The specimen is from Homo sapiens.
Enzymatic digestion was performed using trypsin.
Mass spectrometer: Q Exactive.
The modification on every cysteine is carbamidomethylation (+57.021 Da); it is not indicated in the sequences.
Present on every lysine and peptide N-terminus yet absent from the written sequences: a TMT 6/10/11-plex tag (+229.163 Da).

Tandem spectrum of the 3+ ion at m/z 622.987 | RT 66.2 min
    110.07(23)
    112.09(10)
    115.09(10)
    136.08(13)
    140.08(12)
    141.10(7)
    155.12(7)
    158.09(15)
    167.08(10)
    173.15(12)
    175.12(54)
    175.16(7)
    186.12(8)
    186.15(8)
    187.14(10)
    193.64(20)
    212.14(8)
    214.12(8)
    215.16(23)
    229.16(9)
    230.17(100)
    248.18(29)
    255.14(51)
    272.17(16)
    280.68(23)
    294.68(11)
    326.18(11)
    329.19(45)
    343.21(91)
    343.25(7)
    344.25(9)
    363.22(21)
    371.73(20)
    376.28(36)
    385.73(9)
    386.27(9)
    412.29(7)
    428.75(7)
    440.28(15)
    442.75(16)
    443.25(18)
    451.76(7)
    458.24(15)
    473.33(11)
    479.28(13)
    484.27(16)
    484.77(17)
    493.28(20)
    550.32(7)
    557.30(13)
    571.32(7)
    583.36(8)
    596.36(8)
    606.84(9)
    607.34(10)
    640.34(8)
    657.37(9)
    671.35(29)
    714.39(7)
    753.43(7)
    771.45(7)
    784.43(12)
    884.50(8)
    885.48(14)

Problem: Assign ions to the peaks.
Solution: 175.12: y1 +R, 272.17: y2 +P, 343.21: y3 +A, 458.24: y4 +D, 557.30: y5 +V, 671.35: y6 +N, 784.43: y7 +L, 885.48: y8 +T, 386.27: b1 +R, 193.64: b1++, 229.16: b2++ +A, 294.68: b3++ +M, 158.09: y1-NH3, 255.14: y2-NH3, 326.18: y3-NH3, 440.28: b2-NH3, 571.32: b3-NH3, 657.37: b4-H3PO4, 329.19: b4-H3PO4++, 385.73: b5-H3PO4++, 884.50: b6-H3PO4, 442.75: b6-H3PO4++, 493.28: b7-H3PO4++, 606.84: b9-H3PO4++, 186.12: internal-NV-CO, 214.12: internal-NV, 112.09: imm R-NH3, 230.17: cleaved tag, 443.25: b6-H3PO4++ iso1, 607.34: b9-H3PO4++ iso1

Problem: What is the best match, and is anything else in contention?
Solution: RAMS[Phospho]LNTLNVDAPR
ID confidence: 99%
Lower-ranked matches: nothing close

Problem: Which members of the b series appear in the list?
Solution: b1, b2 and b3.

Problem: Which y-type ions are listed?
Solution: y1, y2, y3, y4, y5, y6, y7 and y8.

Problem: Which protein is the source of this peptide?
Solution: Kinesin light chain 3 (KLC3, Q6P597), residues 463 to 476.